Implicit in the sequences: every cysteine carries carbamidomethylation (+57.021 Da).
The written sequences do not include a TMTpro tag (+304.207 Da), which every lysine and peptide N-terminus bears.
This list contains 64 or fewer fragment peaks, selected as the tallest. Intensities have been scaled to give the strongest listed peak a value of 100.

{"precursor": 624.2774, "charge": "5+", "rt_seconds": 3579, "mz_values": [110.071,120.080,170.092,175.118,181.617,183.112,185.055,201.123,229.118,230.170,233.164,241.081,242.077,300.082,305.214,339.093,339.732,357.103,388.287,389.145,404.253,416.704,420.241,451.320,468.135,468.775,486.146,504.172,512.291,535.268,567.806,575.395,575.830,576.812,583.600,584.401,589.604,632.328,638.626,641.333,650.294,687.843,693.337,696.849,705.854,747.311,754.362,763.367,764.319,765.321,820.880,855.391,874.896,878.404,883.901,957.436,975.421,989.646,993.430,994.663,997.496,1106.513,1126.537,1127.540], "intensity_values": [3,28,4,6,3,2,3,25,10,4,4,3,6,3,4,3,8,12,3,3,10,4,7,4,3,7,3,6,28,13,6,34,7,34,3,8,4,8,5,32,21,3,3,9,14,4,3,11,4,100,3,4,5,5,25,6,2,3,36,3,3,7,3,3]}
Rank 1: DDDDIDLFGS[+79.9663]DDEEESEEAKR, 98%
Precursor mass error: +0.8 ppm; Bonds covered: 17 of 20; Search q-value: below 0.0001; Protein: Elongation factor 1-beta (EEF1B2, P24534); Residues: 97-117; Measured neutral mass: 3116.351 Da; Order not shown by the fragments: F8-S10, A19-K20
Ion assignments:
765.321 b4+
993.430 b6+
576.812 y7++
641.333 y8++
512.291 y6++
120.080 imm F
883.901 y13-H3PO4++
201.123 internal DI-CO
650.294 b3+
705.854 y9++
535.268 b2+
763.367 y10++
229.118 internal DI
404.253 y4++
696.849 y9-H2O++
632.328 y8-H2O++
339.732 y3++
1106.513 b7+
420.241 b1+
468.775 y5++
175.118 y1+
957.436 y14-H3PO4++
567.806 y7-H2O++
878.404 b5+
305.214 tag ion
855.391 y12-H3PO4++
754.362 y10-H2O++
820.880 y11++
975.421 b6-H2O+

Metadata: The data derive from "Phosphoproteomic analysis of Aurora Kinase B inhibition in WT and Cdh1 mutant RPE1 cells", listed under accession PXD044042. Origin (species): Homo sapiens. Experimental condition: strain: RPE1; material: cells; tmt mix: wild type and Cdh1 mutant, barasertib and untreated. The protease used was trypsin. Fragment spectra were generated by HCD and measured on Orbitrap Eclipse.